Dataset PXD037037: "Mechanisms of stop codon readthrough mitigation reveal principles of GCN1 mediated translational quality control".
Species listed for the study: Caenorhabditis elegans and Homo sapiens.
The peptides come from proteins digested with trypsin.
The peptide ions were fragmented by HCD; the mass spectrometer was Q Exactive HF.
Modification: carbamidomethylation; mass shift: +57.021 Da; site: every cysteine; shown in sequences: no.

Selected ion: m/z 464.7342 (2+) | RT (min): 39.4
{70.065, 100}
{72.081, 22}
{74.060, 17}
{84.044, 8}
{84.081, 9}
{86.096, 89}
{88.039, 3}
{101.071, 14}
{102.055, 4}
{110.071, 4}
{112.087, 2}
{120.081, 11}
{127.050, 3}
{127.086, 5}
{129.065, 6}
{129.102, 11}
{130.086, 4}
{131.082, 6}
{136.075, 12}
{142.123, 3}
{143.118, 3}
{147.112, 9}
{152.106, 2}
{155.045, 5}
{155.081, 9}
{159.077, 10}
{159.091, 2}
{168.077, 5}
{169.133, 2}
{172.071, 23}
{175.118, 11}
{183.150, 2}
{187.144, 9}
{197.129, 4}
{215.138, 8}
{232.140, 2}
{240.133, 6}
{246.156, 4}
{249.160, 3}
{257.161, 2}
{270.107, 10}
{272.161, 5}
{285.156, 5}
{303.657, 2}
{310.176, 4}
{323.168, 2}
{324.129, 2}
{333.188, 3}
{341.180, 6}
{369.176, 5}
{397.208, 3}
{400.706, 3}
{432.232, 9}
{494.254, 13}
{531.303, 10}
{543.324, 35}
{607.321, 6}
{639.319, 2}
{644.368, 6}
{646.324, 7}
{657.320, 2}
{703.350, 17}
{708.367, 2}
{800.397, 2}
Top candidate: GAPGDVWAR
Probability correct: 0.99
Not ruled out: none
Mods: none; Elemental formula: C41H61N13O12; Precursor error: -2.6 ppm; Backbone bonds with an ion: 7 of 8; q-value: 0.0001; Taxon: Homo sapiens; Stretches of unproven order: G1-A2
Interpreted peaks:
| m/z | ion |
|---|---|
| 70.065 | immonium P |
| 72.081 | immonium V |
| 88.039 | immonium D |
| 101.071 | a2 |
| 112.087 | immonium R-NH3 |
| 129.065 | b2 |
| 159.091 | immonium W |
| 175.118 | y1 |
| 246.156 | y2 |
| 270.107 | internal PGD |
| 369.176 | internal PGDV |
| 400.706 | y7^2 |
| 432.232 | y3 |
| 531.303 | y4 |
| 646.324 | y5 |
| 703.350 | y6 |
| 800.397 | y7 |